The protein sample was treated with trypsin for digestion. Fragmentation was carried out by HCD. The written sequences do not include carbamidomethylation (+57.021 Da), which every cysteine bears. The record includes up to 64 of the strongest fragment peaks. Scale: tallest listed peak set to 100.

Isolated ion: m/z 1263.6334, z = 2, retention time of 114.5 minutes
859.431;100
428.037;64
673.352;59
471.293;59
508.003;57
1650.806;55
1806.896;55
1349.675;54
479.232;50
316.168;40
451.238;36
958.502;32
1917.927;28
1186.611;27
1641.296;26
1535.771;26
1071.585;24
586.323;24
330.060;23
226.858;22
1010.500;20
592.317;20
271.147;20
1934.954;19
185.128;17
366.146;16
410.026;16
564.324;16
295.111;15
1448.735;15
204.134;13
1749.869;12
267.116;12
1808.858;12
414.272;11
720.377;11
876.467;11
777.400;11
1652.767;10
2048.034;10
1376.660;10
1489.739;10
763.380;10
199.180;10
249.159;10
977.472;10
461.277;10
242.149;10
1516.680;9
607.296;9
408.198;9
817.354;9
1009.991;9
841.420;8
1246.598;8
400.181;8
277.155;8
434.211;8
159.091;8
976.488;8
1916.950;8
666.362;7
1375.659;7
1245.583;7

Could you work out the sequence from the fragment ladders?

Precursor (2+) at m/z 1263.6334: neutral mass 2525.252 Da.

y ladder (C-terminus first), start = water + proton (19.018):
y2 204.134: +185.116 = a mass that would fit G + K
y4 414.272: +210.138 = a mass that would fit L/I + P
y5 471.293: +57.021 = G
y6 586.323: +115.030 = D
y7 673.352: +87.029 = S
y8 859.431: +186.079 = W
y9 958.502: +99.071 = V
y10 1071.585: +113.083 = L/I
y11 1186.611: +115.026 = D
y12 1349.675: +163.064 = Y
y13 1448.735: +99.060 = V
y14 1535.771: +87.036 = S
y15 1650.806: +115.035 = D
y16 1749.869: +99.063 = V
y17 1806.896: +57.027 = G
y18 1934.954: +128.058 = Q
y19 2048.034: +113.080 = L/I
From the final y ion to the full peptide (MH+): 478.23 = residues left unassigned

b series, read from the N-terminus, starting from a proton (1.007):
b2 185.128: +184.121 = a mass that would fit A + L/I
b3 316.168: +131.040 = M
b4 479.232: +163.064 = Y
b5 592.317: +113.085 = L/I
b6 720.377: +128.060 = Q
b7 777.400: +57.023 = G
b8 876.467: +99.067 = V

Putting the steps together: <184.121>MYLQGVDSVYDLVWSDG<210.138><185.116>. This is not a full sequence. L stands for leucine or isoleucine, which have the same mass.

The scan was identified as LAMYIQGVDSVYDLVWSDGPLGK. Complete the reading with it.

- LA: calculated 184.121, observed 184.121
- PL: calculated 210.137, observed 210.138
- GK: calculated 185.116, observed 185.116
The peptide's calculated mass is 2525.251 Da.

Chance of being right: 99%
Peak annotations: 159.091 (immonium W), 185.128 (b(2)), 204.134 (y(2)), 242.149 (int IQ), 249.159 (int YI-CO), 267.116 (int MY-CO), 277.155 (int YI), 295.111 (int MY), 316.168 (b(3)), 366.146 (int AMY), 400.181 (int QGVD), 408.198 (int MYI), 414.272 (y(4)), 451.238 (a(4)), 471.293 (y(5)), 479.232 (b(4)), 564.324 (a(5)), 586.323 (y(6)), 592.317 (b(5)), 673.352 (y(7)), 720.377 (b(6)), 777.400 (b(7)), 841.420 (y(8)-H2O), 859.431 (y(8)), 876.467 (b(8)), 958.502 (y(9)), 1071.585 (y(10)), 1186.611 (y(11)), 1349.675 (y(12)), 1448.735 (y(13)), 1535.771 (y(14)), 1650.806 (y(15)), 1749.869 (y(16)), 1806.896 (y(17)), 1916.950 (y(18)-H2O), 1917.927 (y(18)-NH3), 1934.954 (y(18)), 2048.034 (y(19))